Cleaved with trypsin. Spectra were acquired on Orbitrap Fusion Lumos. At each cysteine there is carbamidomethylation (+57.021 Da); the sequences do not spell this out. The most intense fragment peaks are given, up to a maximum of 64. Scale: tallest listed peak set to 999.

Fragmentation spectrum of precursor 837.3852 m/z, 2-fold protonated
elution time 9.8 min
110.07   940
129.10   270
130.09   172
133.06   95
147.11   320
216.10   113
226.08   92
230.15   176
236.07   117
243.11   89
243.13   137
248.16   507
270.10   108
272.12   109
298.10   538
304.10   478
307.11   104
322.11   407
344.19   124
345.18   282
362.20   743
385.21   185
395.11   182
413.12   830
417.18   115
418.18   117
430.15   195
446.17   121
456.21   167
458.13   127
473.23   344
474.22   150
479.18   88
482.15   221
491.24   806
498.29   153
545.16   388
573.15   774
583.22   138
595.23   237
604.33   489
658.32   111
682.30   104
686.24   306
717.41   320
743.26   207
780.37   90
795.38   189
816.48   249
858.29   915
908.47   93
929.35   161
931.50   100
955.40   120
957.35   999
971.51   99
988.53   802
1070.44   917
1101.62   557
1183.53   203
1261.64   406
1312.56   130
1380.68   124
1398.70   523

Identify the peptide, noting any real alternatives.
DCHCLGDVLIENTK
Confidence: confident

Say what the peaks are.
m/z 110.07: imm H
m/z 129.10: y1-H2O
m/z 130.09: y1-NH3
m/z 147.11: y1
m/z 216.10: NT internal
m/z 230.15: y2-H2O
m/z 243.13: IE internal
m/z 248.16: y2
m/z 270.10: CH-CO internal
m/z 272.12: GDV internal
m/z 298.10: CH internal
m/z 344.19: y3-H2O
m/z 345.18: y3-NH3
m/z 362.20: y3
m/z 385.21: LGDV internal
m/z 395.11: b3-H2O
m/z 413.12: b3
m/z 446.17: CLGD internal
m/z 458.13: CHC internal
m/z 473.23: y4-H2O
m/z 474.22: y4-NH3
m/z 479.18: b8++
m/z 491.24: y4
m/z 545.16: a4
m/z 573.15: b4
m/z 604.33: y5
m/z 686.24: b5
m/z 717.41: y6
m/z 743.26: b6
m/z 816.48: y7
m/z 858.29: b7
m/z 929.35: a8
m/z 931.50: y8
m/z 957.35: b8
m/z 971.51: y9-NH3
m/z 988.53: y9
m/z 1070.44: b9
m/z 1101.62: y10
m/z 1183.53: b10
m/z 1261.64: y11
m/z 1312.56: b11
m/z 1380.68: y12-H2O
m/z 1398.70: y12